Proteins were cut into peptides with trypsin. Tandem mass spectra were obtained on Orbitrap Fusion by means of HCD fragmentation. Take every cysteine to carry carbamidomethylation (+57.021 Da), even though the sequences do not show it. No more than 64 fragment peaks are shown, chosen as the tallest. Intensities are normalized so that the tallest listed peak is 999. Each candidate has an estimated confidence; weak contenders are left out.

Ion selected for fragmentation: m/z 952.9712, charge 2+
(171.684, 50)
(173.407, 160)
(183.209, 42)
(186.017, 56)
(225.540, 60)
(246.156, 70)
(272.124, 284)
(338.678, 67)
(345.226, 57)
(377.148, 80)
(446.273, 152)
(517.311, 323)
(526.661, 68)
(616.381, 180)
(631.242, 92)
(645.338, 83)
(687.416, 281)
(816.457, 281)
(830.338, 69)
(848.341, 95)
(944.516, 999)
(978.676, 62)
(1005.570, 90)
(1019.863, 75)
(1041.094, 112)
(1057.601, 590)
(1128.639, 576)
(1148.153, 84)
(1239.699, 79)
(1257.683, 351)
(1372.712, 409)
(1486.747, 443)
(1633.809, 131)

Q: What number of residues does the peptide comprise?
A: Length: 18 residues.

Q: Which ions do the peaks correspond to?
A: y2 at 246.156, y3 at 345.226, y4 at 446.273, y5 at 517.311, y6 at 616.381, y7 at 687.416, y8 at 816.457, y9 at 944.516, y10 at 1057.601, y11 at 1128.639, y12 at 1257.683, y13 at 1372.712, y14 at 1486.747, y15 at 1633.809, b3 at 272.124, b8 at 848.341, b6-NH3 at 631.242, b8-H2O at 830.338, internal-FND at 377.148

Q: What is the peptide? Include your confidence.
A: DGVFNDEAIQEAVATVAR (0.99)